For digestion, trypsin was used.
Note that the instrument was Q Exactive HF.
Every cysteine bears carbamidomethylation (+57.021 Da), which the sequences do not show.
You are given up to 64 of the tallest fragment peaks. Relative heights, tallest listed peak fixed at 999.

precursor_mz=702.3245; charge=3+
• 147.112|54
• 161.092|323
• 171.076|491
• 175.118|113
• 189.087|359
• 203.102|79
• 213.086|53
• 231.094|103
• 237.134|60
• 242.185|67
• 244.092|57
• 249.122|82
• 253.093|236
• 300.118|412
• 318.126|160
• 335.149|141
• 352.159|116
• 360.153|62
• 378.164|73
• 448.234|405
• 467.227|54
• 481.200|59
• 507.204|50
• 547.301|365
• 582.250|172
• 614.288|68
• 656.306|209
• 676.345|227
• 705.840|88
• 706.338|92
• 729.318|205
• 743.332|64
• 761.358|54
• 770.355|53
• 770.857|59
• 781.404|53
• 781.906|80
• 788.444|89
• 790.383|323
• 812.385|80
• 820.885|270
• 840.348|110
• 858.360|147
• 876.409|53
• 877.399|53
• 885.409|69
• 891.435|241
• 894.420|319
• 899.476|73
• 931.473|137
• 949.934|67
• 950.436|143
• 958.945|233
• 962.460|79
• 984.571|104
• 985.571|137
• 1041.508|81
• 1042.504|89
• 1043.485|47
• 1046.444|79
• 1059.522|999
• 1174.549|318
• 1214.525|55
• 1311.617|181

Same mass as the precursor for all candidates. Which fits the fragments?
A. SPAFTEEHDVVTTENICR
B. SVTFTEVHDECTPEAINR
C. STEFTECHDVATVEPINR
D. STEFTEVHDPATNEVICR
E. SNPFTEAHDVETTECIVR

D, which is STEFTEVHDPATNEVICR. Matched ions (b and y): 3 for A, 1 for B, 8 for C, 21 for D and 3 for E.

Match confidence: confident
Explained peaks:
* 175.118 = y1+ +R
* 335.149 = y2+ +C
* 448.234 = y3+ +I
* 547.301 = y4+ +V
* 676.345 = y5+ +E
* 790.383 = y6+ +N
* 891.435 = y7+ +T
* 962.460 = y8+ +A
* 1059.522 = y9+ +P
* 1174.549 = y10+ +D
* 1311.617 = y11+ +H
* 656.306 = y11++
* 705.840 = y12++ +V
* 770.355 = y13++ +E
* 820.885 = y14++ +T
* 894.420 = y15++ +F
* 958.945 = y16++ +E
* 189.087 = b2+ +ST
* 318.126 = b3+ +E
* 1046.444 = b9+
* 1214.525 = b11+ +PA
* 1041.508 = y9-H2O+
* 1042.504 = y9-NH3+
* 761.358 = y13-H2O++
* 812.385 = y14-NH3++
* 885.409 = y15-H2O++
* 949.934 = y16-H2O++
* 950.436 = y16-NH3++
* 171.076 = b2-H2O+
* 300.118 = b3-H2O+
* 877.399 = b16-NH3++
* 161.092 = a2+
* 213.086 = DP internal
* 237.134 = VH internal
* 244.092 = NE internal
* 249.122 = FT internal
* 253.093 = HD internal
* 352.159 = VHD internal
* 360.153 = TEF-H2O internal
* 378.164 = TEF internal
* 467.227 = TEVH internal
* 481.200 = EVHD internal
* 507.204 = EFTE internal
* 706.338 = y12++ 13C
* 770.857 = y13++ 13C